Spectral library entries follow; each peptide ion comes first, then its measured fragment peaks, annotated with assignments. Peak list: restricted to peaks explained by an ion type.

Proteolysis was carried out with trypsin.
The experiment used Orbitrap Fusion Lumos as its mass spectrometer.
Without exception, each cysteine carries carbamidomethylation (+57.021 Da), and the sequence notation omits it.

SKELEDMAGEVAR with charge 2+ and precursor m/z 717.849
ion 171.113: 3 (internal-VA)
ion 175.119: 15 (y1)
ion 199.108: 4 (b2-NH3)
ion 215.139: 6 (internal-EL-CO)
ion 216.135: 30 (b2)
ion 225.124: 3 (internal-EL-H2O)
ion 243.135: 4 (internal-EL)
ion 246.156: 4 (y2)
ion 268.130: 4 (internal-GEV-H2O)
ion 286.140: 13 (internal-GEV)
ion 327.167: 19 (b3-H2O)
ion 345.178: 29 (b3)
ion 345.225: 12 (y3)
ion 358.162: 3 (internal-LED)
ion 458.265: 9 (b4)
ion 531.289: 19 (y5)
ion 587.305: 3 (b5)
ion 602.326: 28 (y6)
ion 702.331: 3 (b6)
ion 733.367: 71 (y7)
ion 831.366: 3 (y8-NH3)
ion 848.396: 70 (y8)
ion 959.425: 13 (y9-H2O)
ion 977.435: 85 (y9)
ion 1090.520: 94 (y10)
ion 1201.551: 25 (y11-H2O)
ion 1219.567: 100 (y11)
ion 1347.656: 7 (y12)
Est. probability: 99%

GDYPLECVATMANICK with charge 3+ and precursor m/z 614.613
ion 147.113: 12 (y1)
ion 183.149: 41 (internal-PL-CO)
ion 186.087: 11 (internal-AN)
ion 211.144: 31 (internal-PL)
ion 307.144: 67 (y2)
ion 336.120: 11 (b3)
ion 340.187: 44 (internal-PLE)
ion 420.226: 23 (y3)
ion 500.219: 37 (internal-PLEC)
ion 534.271: 40 (y4)
ion 599.285: 19 (internal-PLECV)
ion 605.308: 100 (y5)
ion 670.322: 12 (internal-PLECVA)
ion 736.349: 65 (y6)
ion 835.334: 10 (b7)
ion 837.396: 92 (y7)
ion 890.421: 31 (y8-H2O)
ion 908.430: 73 (y8)
ion 990.475: 10 (y9-NH3)
ion 1007.495: 12 (y9)
ion 1149.522: 10 (y10-H2O)
ion 1167.535: 13 (y10)
ion 1296.576: 10 (y11)
ion 1488.702: 17 (y13-H2O)
Est. probability: 99%

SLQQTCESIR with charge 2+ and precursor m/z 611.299
ion 173.129: 71 (a2)
ion 175.119: 16 (y1)
ion 201.124: 17 (b2)
ion 242.150: 3 (internal-LQ)
ion 257.125: 6 (internal-QQ)
ion 262.086: 2 (internal-TC)
ion 288.203: 5 (y2)
ion 329.183: 6 (b3)
ion 375.236: 26 (y3)
ion 486.267: 3 (y4-H2O)
ion 504.278: 20 (y4)
ion 647.283: 4 (y5-NH3)
ion 664.310: 47 (y5)
ion 747.345: 6 (y6-H2O)
ion 748.334: 3 (y6-NH3)
ion 765.353: 100 (y6)
ion 875.404: 19 (y7-H2O)
ion 876.390: 27 (y7-NH3)
ion 893.415: 100 (y7)
ion 1003.461: 80 (y8-H2O)
ion 1004.447: 41 (y8-NH3)
ion 1021.473: 71 (y8)
Est. probability: 99%

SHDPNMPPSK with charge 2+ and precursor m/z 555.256
ion 147.111: 29 (y1)
ion 197.103: 10 (a2)
ion 213.088: 10 (internal-DP)
ion 216.135: 11 (y2-H2O)
ion 225.098: 69 (b2)
ion 331.198: 13 (y3)
ion 340.125: 43 (b3)
ion 428.250: 100 (y4)
ion 511.741: 13 (y9^2+)
ion 546.246: 13 (prec-H2O^2+)
ion 551.218: 10 (b5)
ion 682.261: 25 (b6)
ion 770.382: 79 (y7)
ion 885.411: 31 (y8)
Est. probability: 99%